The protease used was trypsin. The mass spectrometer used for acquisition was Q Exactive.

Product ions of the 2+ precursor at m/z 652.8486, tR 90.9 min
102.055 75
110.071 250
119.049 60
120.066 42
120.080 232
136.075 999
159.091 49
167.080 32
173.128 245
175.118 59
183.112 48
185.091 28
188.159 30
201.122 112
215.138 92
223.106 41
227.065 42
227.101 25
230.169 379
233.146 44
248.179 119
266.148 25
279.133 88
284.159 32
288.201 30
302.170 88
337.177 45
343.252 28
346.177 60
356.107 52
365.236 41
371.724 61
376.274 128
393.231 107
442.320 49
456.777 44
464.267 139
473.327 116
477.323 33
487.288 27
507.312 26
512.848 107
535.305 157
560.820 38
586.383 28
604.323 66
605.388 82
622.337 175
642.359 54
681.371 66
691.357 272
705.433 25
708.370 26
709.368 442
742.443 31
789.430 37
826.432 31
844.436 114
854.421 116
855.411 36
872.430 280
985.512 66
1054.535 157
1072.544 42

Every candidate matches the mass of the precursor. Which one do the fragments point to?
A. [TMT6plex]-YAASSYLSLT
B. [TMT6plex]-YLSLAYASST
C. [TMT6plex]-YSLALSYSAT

[TMT6plex]-YAASSYLSLT, candidate A. Tally of matched b and y ions: 10 for A, 2 for B and 2 for C.

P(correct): 0.99
Annotation:
102.06 y(1)-18
120.07 y(1)
136.08 immonium Y
173.13 internal LS-28
183.11 internal LS-18
201.12 internal LS
215.14 y(2)-18
230.17 tag ion
233.15 y(2)
302.17 y(3)-18
365.24 a(1)
393.23 b(1)
464.27 b(2)
507.31 a(3)
535.31 b(3)
604.32 b(4)-18
622.34 b(4)
681.37 a(5)
691.36 b(5)-18
709.37 b(5)
844.44 a(6)
854.42 b(6)-18
872.43 b(6)
985.51 b(7)
1054.54 b(8)-18
1072.54 b(8)